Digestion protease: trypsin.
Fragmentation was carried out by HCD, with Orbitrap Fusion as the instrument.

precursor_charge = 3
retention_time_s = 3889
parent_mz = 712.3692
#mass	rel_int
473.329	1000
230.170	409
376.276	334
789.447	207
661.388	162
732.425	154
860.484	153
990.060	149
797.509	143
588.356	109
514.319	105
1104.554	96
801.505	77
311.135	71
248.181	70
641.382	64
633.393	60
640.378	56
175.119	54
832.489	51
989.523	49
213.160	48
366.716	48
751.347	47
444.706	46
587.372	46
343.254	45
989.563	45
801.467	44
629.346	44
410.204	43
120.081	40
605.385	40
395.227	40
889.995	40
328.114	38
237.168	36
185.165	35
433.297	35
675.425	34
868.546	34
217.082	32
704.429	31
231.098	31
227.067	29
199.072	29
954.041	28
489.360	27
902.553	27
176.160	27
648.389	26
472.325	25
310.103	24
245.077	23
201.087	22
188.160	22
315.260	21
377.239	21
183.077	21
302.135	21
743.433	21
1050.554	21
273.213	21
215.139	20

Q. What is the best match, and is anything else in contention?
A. [TMT6plex]-LGNFAGAEDTENVDPK[TMT6plex], good

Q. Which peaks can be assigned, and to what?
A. {"473.329": "y2", "230.170": "cleaved tag", "376.276": "y1", "789.447": "b6", "661.388": "b4", "732.425": "b5", "860.484": "b7", "588.356": "y3", "514.319": "b3", "1104.554": "b9", "633.393": "a4", "832.489": "a7", "989.523": "b8", "343.254": "b1", "801.467": "y5", "120.081": "immonium F", "237.168": "y2^2+", "217.082": "int(DT)", "704.429": "a5", "231.098": "int(TE)", "227.067": "int(ED-H2O)", "199.072": "int(DT-H2O)", "245.077": "int(ED)", "201.087": "int(AE)", "315.260": "a1", "183.077": "int(AE-H2O)"}

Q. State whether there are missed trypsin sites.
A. There are none.

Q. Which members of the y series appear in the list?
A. y1, y2, y3 and y5.

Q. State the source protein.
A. Uncharacterized protein, isoform F (Dmel\CG42354, M9PHV4), residues 336 to 351; number of other genes with the same peptide: 1.